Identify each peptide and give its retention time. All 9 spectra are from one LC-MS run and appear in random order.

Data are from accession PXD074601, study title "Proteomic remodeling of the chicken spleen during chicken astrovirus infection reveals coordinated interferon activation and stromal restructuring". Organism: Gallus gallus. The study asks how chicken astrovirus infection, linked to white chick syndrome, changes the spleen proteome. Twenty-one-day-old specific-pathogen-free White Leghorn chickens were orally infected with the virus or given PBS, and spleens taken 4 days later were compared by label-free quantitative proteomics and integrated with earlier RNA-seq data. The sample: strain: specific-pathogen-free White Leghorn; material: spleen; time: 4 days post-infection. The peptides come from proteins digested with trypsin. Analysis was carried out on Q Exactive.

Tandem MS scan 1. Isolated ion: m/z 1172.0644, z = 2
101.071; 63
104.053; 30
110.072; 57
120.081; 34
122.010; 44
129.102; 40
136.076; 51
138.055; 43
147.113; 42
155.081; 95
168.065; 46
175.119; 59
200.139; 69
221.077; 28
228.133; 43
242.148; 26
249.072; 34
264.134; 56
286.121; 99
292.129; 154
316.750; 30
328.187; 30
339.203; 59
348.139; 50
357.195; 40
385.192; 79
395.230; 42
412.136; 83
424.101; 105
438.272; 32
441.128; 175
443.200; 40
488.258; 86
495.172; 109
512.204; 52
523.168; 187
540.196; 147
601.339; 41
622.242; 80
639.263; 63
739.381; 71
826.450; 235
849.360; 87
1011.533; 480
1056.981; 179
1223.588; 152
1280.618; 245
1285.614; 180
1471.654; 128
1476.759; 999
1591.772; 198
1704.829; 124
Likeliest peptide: QYC(mmts)VVLDPVGPN(deam)GQPQLGQQR 0.99
Explained peaks:
175.119	y(1)+
488.258	y(4)+
601.339	y(5)+
826.450	y(7)+
1011.533	y(9)+
1223.588	y(11)+
1280.618	y(12)+
1476.759	y(14)+
1591.772	y(15)+
292.129	b(2)+
441.128	b(3)+
540.196	b(4)+
639.263	b(5)+
424.101	b(3)-NH3+
523.168	b(4)-NH3+
622.242	b(5)-NH3+
849.360	b(7)-H2O+
101.071	a(1)+
264.134	a(2)+
155.081	internal-GP
221.077	internal-C(mmts)V-CO
242.148	internal-QL
249.072	internal-C(mmts)V
328.187	internal-VLD
339.203	internal-PQL
348.139	internal-C(mmts)VV
412.136	internal-YC(mmts)V
136.076	immonium Y
Recorded at 119.3 min

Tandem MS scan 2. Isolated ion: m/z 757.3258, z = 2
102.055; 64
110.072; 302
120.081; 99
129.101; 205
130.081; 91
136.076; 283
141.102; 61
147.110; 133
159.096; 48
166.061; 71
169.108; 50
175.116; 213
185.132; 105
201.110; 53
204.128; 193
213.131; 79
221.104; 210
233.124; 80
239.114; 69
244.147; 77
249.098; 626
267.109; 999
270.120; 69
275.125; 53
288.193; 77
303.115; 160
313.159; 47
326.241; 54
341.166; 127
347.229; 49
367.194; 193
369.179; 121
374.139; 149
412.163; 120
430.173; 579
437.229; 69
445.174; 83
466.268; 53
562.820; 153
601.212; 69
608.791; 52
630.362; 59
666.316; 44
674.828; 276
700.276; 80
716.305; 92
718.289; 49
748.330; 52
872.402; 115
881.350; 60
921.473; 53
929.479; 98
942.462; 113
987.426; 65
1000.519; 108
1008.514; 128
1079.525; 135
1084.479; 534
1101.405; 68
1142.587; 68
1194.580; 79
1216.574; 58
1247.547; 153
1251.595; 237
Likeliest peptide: EHYPN(deam)GVC(mmts)TVYGK 0.98
Explained peaks:
367.194	y(3)+
466.268	y(4)+
716.305	y(6)+
872.402	y(8)+
987.426	y(9)+
1084.479	y(10)+
1247.547	y(11)+
267.109	b(2)+
430.173	b(3)+
129.101	y(1)-H2O+
249.098	b(2)-H2O+
412.163	b(3)-H2O+
102.055	a(1)+
239.114	a(2)+
748.330	precursor-H2O++
369.179	internal-PN(deam)GV
110.072	immonium H
136.076	immonium Y
Recorded at 73.2 min

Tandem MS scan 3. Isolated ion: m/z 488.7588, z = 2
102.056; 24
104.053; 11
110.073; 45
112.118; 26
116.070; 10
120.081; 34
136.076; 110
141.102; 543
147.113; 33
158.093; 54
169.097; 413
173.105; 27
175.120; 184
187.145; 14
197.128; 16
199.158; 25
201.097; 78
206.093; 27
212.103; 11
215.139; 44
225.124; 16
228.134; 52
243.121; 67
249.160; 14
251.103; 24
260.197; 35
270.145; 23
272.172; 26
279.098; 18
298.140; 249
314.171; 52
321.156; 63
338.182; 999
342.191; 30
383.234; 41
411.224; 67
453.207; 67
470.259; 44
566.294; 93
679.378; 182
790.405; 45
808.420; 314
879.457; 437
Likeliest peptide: PAELIDYR 0.99
Explained peaks:
175.120	y(1)+
338.182	y(2)+
453.207	y(3)+
566.294	y(4)+
679.378	y(5)+
808.420	y(6)+
879.457	y(7)+
169.097	b(2)+
298.140	b(3)+
411.224	b(4)+
158.093	y(1)-NH3+
321.156	y(2)-NH3+
790.405	y(6)-H2O+
141.102	a(2)+
270.145	a(3)+
251.103	internal-DY-CO
279.098	internal-DY
314.171	internal-AEL
102.056	immonium E
136.076	immonium Y
Recorded at 62.2 min

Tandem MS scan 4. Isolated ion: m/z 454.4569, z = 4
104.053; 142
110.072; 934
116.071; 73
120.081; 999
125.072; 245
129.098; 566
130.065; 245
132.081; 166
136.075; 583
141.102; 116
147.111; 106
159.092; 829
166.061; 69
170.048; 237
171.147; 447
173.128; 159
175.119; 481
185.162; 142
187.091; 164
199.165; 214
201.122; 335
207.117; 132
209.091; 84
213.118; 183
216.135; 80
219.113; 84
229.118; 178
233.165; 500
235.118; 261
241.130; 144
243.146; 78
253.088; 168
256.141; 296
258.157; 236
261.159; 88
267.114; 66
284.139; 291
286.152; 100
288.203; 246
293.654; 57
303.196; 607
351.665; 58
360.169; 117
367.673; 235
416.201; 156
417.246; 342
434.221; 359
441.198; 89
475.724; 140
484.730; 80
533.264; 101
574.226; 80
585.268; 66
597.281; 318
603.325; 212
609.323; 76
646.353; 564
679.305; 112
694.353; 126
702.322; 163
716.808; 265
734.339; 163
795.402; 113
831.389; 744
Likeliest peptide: PWVSDFDHPHYMAGR 0.99
Explained peaks:
175.119	y(1)+
434.221	y(4)+
597.281	y(5)+
734.339	y(6)+
367.673	y(6)++
831.389	y(7)+
416.201	y(7)++
484.730	y(8)++
716.808	y(12)++
284.139	b(2)+
585.268	b(5)+
286.152	y(3)-NH3+
256.141	a(2)+
235.118	internal-HP
104.053	immonium M
110.072	immonium H
120.081	immonium F
136.075	immonium Y
159.092	immonium W
Recorded at 78.0 min

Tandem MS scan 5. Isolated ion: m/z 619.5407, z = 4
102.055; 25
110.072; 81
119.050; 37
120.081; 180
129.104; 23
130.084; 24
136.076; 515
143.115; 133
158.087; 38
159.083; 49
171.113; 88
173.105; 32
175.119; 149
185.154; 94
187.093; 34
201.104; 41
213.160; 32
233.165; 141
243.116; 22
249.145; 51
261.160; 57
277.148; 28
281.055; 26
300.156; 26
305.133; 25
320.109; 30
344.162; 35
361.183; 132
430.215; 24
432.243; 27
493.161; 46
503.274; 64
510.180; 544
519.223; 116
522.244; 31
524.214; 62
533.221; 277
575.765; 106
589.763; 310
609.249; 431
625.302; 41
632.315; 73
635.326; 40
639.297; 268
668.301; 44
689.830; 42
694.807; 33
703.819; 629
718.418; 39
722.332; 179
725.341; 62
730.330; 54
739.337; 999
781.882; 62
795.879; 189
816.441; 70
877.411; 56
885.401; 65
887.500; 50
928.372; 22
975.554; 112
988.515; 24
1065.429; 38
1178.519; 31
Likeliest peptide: AANQHLC(mmts)GSHLVEALYLVC(mmts)GER 0.99
Explained peaks:
175.119	y(1)+
361.183	y(3)+
510.180	y(4)+
609.249	y(5)+
722.332	y(6)+
885.401	y(7)+
522.244	b(5)+
635.326	b(6)+
928.372	b(9)+
1065.429	b(10)+
533.221	b(10)++
1178.519	b(11)+
589.763	b(11)++
639.297	b(12)++
703.819	b(13)++
739.337	b(14)++
795.879	b(15)++
877.411	b(16)++
524.214	b(10)-H2O++
694.807	b(13)-H2O++
730.330	b(14)-H2O++
213.160	internal-LV
300.156	internal-VEA
320.109	internal-LC(mmts)G
102.055	immonium E
110.072	immonium H
136.076	immonium Y
Recorded at 171.8 min

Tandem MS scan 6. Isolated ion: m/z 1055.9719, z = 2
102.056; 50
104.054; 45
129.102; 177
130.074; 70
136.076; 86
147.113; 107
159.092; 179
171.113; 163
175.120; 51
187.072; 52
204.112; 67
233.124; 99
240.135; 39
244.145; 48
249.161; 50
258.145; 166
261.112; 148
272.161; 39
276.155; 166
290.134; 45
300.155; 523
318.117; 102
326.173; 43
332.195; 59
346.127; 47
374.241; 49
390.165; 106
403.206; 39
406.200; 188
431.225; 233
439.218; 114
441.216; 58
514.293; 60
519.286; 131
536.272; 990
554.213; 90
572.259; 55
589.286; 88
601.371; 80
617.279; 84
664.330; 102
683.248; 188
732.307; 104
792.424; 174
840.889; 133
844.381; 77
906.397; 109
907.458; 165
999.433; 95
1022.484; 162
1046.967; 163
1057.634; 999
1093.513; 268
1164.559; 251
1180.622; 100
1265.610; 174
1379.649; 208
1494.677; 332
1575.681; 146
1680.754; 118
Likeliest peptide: LGEMWN(deam)NTAADDKQPYEK 0.98
Explained peaks:
147.113	y(1)+
276.155	y(2)+
439.218	y(3)+
536.272	y(4)+
664.330	y(5)+
792.424	y(6)+
907.458	y(7)+
1022.484	y(8)+
1093.513	y(9)+
1164.559	y(10)+
1265.610	y(11)+
1379.649	y(12)+
1494.677	y(13)+
1680.754	y(14)+
840.889	y(14)++
906.397	y(15)++
999.433	y(17)++
171.113	b(2)+
300.155	b(3)+
617.279	b(5)+
732.307	b(6)+
1575.681	b(14)+
129.102	y(1)-H2O+
258.145	y(2)-H2O+
272.161	a(3)+
589.286	a(5)+
1046.967	precursor-H2O++
187.072	internal-GE
390.165	internal-PYE
102.056	immonium E
104.054	immonium M
136.076	immonium Y
159.092	immonium W
Recorded at 70.0 min

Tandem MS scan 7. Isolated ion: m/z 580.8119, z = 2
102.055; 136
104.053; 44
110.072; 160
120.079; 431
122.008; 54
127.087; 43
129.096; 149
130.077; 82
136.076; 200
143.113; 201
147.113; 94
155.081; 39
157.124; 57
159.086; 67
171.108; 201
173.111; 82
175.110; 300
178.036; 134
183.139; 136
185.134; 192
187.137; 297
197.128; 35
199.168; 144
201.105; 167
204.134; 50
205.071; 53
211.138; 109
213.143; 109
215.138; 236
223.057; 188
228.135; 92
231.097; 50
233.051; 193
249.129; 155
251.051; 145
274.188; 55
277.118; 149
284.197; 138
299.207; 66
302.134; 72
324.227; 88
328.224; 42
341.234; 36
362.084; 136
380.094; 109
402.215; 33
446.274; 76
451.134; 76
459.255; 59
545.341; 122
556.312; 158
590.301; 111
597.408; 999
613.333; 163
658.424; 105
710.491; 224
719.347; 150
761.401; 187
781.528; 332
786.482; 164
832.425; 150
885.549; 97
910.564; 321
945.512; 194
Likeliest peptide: C(mmts)TEALPLLVR 0.99
Explained peaks:
274.188	y(2)+
597.408	y(5)+
299.207	y(5)++
710.491	y(6)+
781.528	y(7)+
910.564	y(8)+
251.051	b(2)+
380.094	b(3)+
451.134	b(4)+
362.084	b(3)-H2O+
122.008	a(1)+
223.057	a(2)+
302.134	internal-TEA
324.227	internal-LPL
102.055	immonium E
Recorded at 113.3 min

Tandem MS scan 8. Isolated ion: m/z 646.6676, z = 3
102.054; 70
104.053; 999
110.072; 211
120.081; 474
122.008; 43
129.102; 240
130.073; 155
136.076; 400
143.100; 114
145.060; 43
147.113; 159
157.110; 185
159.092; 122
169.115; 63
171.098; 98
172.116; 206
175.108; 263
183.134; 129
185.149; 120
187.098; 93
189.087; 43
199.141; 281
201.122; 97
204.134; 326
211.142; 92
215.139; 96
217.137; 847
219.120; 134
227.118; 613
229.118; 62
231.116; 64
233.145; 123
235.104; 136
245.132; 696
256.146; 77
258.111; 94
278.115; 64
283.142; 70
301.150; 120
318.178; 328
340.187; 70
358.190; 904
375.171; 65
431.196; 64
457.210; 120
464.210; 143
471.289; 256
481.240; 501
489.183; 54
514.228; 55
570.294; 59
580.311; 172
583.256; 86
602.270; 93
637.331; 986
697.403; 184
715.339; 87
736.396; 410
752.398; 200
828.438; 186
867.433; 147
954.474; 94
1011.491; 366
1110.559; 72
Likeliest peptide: MIILPEMVGSMVGVYNGK 0.99
Explained peaks:
147.113	y(1)+
204.134	y(2)+
318.178	y(3)+
481.240	y(4)+
580.311	y(5)+
637.331	y(6)+
736.396	y(7)+
867.433	y(8)+
954.474	y(9)+
1011.491	y(10)+
1110.559	y(11)+
245.132	b(2)+
697.403	b(6)+
828.438	b(7)+
129.102	y(1)-H2O+
301.150	y(3)-NH3+
464.210	y(4)-NH3+
227.118	b(2)-H2O+
217.137	a(2)+
145.060	internal-GS
231.116	internal-MV
278.115	internal-YN
340.187	internal-LPE
375.171	internal-MVGS
457.210	internal-PEMV
102.054	immonium E
104.053	immonium M
136.076	immonium Y
Recorded at 160.3 min

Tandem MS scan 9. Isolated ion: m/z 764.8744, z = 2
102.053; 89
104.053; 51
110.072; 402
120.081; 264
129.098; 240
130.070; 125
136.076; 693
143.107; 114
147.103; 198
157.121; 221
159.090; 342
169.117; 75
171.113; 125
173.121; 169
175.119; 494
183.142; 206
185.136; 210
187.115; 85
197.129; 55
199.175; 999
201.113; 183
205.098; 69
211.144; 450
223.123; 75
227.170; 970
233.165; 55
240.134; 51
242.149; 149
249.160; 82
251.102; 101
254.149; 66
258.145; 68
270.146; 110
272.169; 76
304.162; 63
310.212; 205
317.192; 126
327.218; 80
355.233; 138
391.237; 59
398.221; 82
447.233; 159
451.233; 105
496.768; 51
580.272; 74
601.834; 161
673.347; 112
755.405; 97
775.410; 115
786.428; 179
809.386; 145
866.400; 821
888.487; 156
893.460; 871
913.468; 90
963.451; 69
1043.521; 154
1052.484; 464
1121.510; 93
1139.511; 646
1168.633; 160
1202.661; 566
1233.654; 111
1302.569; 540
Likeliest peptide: LLYSWGTQEFER 0.99
Explained peaks:
175.119	y(1)+
304.162	y(2)+
451.233	y(3)+
580.272	y(4)+
809.386	y(6)+
866.400	y(7)+
1052.484	y(8)+
1139.511	y(9)+
1302.569	y(10)+
1121.510	y(9)-H2O+
120.081	immonium F
136.076	immonium Y
159.090	immonium W
Recorded at 110.5 min